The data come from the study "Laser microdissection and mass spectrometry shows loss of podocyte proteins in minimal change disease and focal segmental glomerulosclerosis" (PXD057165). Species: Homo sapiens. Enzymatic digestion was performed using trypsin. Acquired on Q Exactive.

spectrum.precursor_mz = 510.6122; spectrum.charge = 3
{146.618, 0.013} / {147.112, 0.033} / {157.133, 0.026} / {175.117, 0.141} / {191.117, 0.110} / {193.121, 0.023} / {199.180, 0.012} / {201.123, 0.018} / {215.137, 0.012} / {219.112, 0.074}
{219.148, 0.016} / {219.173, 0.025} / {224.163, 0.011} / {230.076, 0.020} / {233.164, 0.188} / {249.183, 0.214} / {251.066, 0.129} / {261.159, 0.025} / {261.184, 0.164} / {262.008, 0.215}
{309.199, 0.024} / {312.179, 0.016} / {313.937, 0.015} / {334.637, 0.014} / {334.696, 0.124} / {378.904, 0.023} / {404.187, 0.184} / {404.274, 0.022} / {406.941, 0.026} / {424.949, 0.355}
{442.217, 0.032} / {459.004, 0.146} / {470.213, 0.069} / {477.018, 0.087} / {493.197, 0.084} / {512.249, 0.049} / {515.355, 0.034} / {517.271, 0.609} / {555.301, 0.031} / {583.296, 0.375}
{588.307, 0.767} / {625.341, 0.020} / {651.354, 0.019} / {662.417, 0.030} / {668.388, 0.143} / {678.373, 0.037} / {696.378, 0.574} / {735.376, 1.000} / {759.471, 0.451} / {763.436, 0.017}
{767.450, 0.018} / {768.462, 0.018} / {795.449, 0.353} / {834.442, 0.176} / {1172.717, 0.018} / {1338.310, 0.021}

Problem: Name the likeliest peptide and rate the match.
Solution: AGHGFLLVFAINDR (confidence 0.99)

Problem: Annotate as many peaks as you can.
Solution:
y1 +R 175.117
y3 +ND 404.187
y4 +I 517.271
y5 +A 588.307
y6 +F 735.376
y7 +V 834.442
b5 470.213
b6 +L 583.296
b7 +L 696.378
b8 +V 795.449
b7-18 678.373
a5 442.217
a6 555.301
a7 668.388
a8 767.450
int(FA-28) 191.117
int(FA) 219.112
int(ND) 230.076
int(FL-28) 233.164
int(FL) 261.159

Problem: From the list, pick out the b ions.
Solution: b5, b6, b7 and b8.

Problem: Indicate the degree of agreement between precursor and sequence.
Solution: Error -0.2 ppm vs. calculated m/z 510.6123.

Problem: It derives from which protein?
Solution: Ras-related protein R-Ras (RRAS, P10301), residues 100 to 113.